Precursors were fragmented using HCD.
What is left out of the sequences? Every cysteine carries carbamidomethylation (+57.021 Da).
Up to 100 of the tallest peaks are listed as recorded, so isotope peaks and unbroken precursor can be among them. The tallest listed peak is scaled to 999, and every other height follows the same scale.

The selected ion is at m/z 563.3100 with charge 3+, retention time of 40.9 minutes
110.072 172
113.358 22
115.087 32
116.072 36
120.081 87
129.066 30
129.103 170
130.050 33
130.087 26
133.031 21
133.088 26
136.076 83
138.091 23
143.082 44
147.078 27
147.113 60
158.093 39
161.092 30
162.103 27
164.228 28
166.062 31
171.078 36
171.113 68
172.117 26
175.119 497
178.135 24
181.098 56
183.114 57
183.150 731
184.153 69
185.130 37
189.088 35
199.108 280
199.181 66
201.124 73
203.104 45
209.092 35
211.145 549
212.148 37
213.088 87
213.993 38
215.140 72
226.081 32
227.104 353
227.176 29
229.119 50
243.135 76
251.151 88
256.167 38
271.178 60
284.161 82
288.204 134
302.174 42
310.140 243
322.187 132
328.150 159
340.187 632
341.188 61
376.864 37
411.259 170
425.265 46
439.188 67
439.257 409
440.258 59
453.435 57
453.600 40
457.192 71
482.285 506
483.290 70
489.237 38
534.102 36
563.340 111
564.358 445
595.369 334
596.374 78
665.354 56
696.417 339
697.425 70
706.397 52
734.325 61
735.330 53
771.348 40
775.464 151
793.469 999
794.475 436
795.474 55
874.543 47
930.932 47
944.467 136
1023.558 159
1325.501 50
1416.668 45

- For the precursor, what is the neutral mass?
  In daltons, 1686.908, from (m/z − 1.00728) × 3.

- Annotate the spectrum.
  y1 (175.12), y2 (288.20), y3 (425.27), y4 (482.29), y5 (595.37), y6 (696.42), y7 (793.47), y9 (1023.56), b2 (211.15), b3 (340.19), b4 (439.26), b6 (665.35), y1-NH3 (158.09), y2-NH3 (271.18), y7-H2O (775.46), a2 (183.15), a4 (411.26), internal-LG (171.11), internal-PT-H2O (181.10), internal-PT (199.11), internal-EV-CO (201.12), internal-PE-H2O (209.09), internal-TL (215.14), internal-PE (227.10), internal-EV (229.12), internal-LE (243.14), internal-HL (251.15), internal-PET-H2O (310.14), internal-PET (328.15), internal-PETE (457.19), H immonium (110.07), a2 iso1 (184.15), b2 iso1 (212.15), b3 iso1 (341.19), b4 iso1 (440.26), y4 iso1 (483.29), y5 iso1 (596.37), y6 iso1 (697.43), y7 iso1 (794.48), y7 iso2 (795.47)

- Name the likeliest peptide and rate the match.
  PLEVPETEPTLGHLR, 90%

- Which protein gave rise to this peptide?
  F-box only protein 7 (FBXO7, Q9Y3I1), residues 13 to 27.